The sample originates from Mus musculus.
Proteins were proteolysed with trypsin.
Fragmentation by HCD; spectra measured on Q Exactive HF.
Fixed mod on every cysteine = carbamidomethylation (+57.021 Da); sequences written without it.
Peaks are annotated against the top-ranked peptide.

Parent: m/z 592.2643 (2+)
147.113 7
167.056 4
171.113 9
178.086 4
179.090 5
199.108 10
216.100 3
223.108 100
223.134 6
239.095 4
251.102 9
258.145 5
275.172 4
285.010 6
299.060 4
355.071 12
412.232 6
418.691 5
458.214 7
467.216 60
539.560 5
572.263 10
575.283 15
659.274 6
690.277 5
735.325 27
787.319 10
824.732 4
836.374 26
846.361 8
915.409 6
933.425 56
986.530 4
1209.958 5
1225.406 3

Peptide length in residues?
Number of residues: 9.

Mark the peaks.
147.113 [y1]; 171.113 [internal PT-CO]; 199.108 [internal PT]; 223.108 [a2]; 251.102 [b2]; 258.145 [y2-NH3]; 275.172 [y2]; 412.232 [y3]; 418.691 [y6++]; 458.214 [y7-H2O++]; 467.216 [y7++]; 572.263 [y4]; 735.325 [y5]; 787.319 [internal PTYCHQ]; 836.374 [y6]; 915.409 [y7-H2O]; 933.425 [y7]

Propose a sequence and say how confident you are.
SYPTYCHQK, 99%

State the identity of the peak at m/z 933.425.
The ion y7 gives the peak at m/z 933.425; it corresponds to the last 7 residues (PTYCHQK), charge 1+.

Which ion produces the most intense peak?
m/z 223.108 is assigned as a2, that is, the first 2 residues (SY), charge 1+, minus CO.